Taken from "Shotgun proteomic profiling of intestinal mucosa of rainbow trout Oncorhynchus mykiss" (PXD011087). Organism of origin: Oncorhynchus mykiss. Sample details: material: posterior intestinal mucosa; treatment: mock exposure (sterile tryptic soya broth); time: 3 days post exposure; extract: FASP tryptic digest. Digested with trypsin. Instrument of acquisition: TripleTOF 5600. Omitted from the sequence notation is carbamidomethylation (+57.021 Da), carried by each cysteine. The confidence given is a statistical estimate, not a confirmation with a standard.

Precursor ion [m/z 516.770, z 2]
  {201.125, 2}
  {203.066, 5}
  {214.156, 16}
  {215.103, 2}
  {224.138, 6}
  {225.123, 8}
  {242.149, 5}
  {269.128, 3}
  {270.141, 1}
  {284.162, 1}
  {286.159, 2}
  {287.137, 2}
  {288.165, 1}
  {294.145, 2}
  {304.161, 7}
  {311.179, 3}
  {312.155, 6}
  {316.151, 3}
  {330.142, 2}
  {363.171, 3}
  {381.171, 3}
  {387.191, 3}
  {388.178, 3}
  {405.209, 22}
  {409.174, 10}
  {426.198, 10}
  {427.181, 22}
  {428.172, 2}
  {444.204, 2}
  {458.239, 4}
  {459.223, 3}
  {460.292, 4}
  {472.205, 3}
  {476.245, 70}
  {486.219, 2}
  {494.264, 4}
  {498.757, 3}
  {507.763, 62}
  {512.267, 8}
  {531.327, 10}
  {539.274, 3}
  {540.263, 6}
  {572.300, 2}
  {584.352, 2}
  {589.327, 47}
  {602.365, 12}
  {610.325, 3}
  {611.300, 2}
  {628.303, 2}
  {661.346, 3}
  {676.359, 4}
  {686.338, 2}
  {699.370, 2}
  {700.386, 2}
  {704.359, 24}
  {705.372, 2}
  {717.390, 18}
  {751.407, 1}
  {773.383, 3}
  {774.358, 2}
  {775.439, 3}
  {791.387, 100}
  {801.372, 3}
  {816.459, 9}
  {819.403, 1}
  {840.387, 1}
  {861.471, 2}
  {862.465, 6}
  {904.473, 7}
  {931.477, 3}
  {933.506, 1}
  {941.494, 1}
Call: QLSDIATER - high
Mods: none | Elemental formula: C42H73N13O17 | Calculated monoisotopic mass: 1031.5247 Da | Explained intensity: 76% | Bonds covered: 7 of 8 | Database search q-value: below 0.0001 | Precursor neutral mass: 1031.525 Da | Order not shown by the fragments: E8-R9
Peak annotations:
203.066,internal SD
214.156,a2
224.138,b2-H2O
225.123,b2-NH3
242.149,b2
286.159,y5-H2O 2+
287.137,y2-NH3
304.161,y2
312.155,b3-NH3
316.151,internal LSD
387.191,y3-H2O
388.178,y3-NH3
405.209,y3
426.198,b4-H2O
427.181,b4-NH3
444.204,b4
458.239,y4-H2O
459.223,y4-NH3
476.245,y4
507.763,prec-H2O 2+
539.274,b5-H2O
540.263,b5-NH3
572.300,y5-NH3
589.327,y5
610.325,b6-H2O
611.300,b6-NH3
686.338,y6-H2O
704.359,y6
773.383,y7-H2O
774.358,y7-NH3
791.387,y7
904.473,y8